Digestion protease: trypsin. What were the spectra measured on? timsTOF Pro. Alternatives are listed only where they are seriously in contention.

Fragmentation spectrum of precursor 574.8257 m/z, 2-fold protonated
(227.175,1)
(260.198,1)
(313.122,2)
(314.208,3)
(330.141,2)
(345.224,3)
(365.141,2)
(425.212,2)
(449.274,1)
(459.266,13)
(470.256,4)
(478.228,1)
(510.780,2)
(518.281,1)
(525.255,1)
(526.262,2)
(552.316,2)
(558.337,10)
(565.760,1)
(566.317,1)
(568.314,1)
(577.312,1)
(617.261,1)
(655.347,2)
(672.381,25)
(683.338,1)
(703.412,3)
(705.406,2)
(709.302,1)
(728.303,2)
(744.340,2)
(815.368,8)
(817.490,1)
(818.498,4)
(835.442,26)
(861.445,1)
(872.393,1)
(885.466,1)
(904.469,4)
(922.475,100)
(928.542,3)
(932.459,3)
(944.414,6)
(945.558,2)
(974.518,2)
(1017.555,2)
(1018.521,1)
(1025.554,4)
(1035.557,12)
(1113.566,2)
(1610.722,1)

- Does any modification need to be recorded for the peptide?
  No modification to report.

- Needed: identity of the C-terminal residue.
  Arginine, R.

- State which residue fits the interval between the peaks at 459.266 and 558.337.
  The residue mass of valine (V) is 99.068, which matches the gap of 99.071.

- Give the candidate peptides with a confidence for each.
  IISYNVNGIR
How sure: 0.99
Runners-up: none

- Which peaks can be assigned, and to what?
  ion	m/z
b(2)	227.175
b(3)	314.208
y(3)	345.224
y(4)	459.266
internal ISYN	478.228
y(9)²⁺	518.281
y(5)	558.337
parent-NH3²⁺	566.317
y(6)-NH3	655.347
y(6)	672.381
y(7)	835.442
b(8)	861.445
y(8)-H2O	904.469
y(8)	922.475
b(9)	974.518
y(9)-H2O	1017.555
y(9)-NH3	1018.521
y(9)	1035.557

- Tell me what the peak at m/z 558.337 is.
  It is y(5) at m/z 558.337: the last 5 residues (VNGIR), charge 1+.